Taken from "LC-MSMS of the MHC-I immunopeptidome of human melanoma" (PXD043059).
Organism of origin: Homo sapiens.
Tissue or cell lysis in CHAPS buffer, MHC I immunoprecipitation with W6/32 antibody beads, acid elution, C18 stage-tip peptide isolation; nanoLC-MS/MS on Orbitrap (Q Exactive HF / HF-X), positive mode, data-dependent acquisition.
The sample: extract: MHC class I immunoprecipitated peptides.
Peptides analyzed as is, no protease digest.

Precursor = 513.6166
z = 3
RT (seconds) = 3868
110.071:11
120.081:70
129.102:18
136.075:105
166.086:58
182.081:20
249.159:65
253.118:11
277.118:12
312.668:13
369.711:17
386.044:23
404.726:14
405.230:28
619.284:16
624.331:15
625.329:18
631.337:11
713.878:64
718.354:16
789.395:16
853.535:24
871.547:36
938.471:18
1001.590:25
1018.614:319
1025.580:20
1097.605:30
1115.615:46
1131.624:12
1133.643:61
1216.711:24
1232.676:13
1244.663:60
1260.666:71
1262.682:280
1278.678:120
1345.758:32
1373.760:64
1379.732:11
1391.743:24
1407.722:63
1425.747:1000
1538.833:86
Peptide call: IYEDLRRKGLEF
Conf.: 99%
Also possible: none close
PTMs: none; Formula: C70H111N19O20; Monoisotopic mass: 1537.8253 Da; Error: +1.7 ppm; Backbone bonds with an ion: 6 of 11; Taxon: Homo sapiens; Observed mass: 1537.828 Da; Order not shown by the fragments: L5-G9, L10-E11
Peaks accounted for: 166.086 is y1, 1018.614 is y8, 1133.643 is y9, 1262.682 is y10, 1425.747 is y11, 1131.624 is b9, 1373.760 is b11, 277.118 is y2-H2O, 1001.590 is y8-NH3, 1244.663 is y10-H2O, 249.159 is a2, 1345.758 is a11, 1538.833 is precursor, 120.081 is Imm-F, 136.075 is Imm-Y